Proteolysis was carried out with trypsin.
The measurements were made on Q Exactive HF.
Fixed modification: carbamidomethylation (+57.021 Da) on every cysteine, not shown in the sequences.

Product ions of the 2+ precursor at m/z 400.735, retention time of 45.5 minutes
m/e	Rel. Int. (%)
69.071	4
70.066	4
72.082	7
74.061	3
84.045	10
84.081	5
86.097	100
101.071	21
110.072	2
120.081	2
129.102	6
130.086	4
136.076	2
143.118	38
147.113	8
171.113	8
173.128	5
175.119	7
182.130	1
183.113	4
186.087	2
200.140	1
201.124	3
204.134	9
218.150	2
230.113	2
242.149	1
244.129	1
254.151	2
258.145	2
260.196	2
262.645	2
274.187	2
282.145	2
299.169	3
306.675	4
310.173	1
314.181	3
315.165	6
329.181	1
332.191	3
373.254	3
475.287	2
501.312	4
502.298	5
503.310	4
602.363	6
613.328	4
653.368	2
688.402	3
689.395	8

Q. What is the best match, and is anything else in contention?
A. GLQGLQGK
Posterior probability: 0.98
Other contenders: none close

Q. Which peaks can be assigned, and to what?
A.
- imm. Q-NH3, 84.045
- imm. K-NH3, 84.081
- imm. L/I, 86.097
- imm. Q, 101.071
- y1-H2O, 129.102
- y1-NH3, 130.086
- a2, 143.118
- y1, 147.113
- b2, 171.113
- QG internal, 186.087
- y2, 204.134
- LQ internal, 242.149
- b3-NH3, 282.145
- b3, 299.169
- y3-H2O, 314.181
- y3-NH3, 315.165
- y3, 332.191
- y5, 502.298
- y6-NH3, 613.328

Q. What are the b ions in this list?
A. b2 and b3.

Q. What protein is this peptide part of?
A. alpha-D-xyloside xylohydrolase (LOC100808526, I1J6K4), residues 547 to 554 (not unique: other genes encoding it, 1).